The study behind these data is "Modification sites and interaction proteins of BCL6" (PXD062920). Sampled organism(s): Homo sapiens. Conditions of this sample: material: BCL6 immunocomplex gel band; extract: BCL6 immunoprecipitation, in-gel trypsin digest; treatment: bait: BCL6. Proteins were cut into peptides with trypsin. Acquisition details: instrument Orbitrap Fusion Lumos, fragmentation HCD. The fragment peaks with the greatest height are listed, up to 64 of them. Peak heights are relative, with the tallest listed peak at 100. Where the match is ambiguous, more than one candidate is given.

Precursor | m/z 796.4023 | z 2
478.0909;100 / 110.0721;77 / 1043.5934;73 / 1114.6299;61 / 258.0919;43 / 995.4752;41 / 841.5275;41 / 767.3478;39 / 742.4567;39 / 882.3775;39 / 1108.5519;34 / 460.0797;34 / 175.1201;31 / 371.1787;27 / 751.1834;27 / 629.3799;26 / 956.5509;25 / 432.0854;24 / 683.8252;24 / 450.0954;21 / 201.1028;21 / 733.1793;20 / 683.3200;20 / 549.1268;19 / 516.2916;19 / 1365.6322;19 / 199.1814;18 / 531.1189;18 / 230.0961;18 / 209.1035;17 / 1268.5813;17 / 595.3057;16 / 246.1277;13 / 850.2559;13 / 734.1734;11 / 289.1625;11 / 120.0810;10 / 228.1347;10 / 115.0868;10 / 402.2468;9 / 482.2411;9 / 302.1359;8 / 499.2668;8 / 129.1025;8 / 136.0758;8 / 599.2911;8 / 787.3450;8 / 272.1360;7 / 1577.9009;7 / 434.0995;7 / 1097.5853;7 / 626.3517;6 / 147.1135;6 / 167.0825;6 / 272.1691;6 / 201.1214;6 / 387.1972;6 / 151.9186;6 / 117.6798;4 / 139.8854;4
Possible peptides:
1) ILPC[Carbamidomethyl]LLDGDC[Carbamidomethyl]FIR (prob. 99%)
Chemical formula: C70H114N18O20S2 | Backbone bonds with an ion: 8 of 12 | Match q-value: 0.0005 | Protein match: Nephrocystin-1 (NPHP1, O15259) | Position in protein: 445-457 | Species: Homo sapiens | Neutral mass: 1590.790 Da
Peak annotations: 120.08 (Imm-F), 175.12 (y1), 199.18 (a2), 371.18 (int. LPC[Carbamidomethyl]), 595.31 (y4), 599.29 (int. PC[Carbamidomethyl]LLD), 683.32 (y11++), 683.83 (y11++ isotope), 767.35 (y6), 882.38 (y7), 995.48 (y8), 1108.55 (y9), 1268.58 (y10), 1365.63 (y11)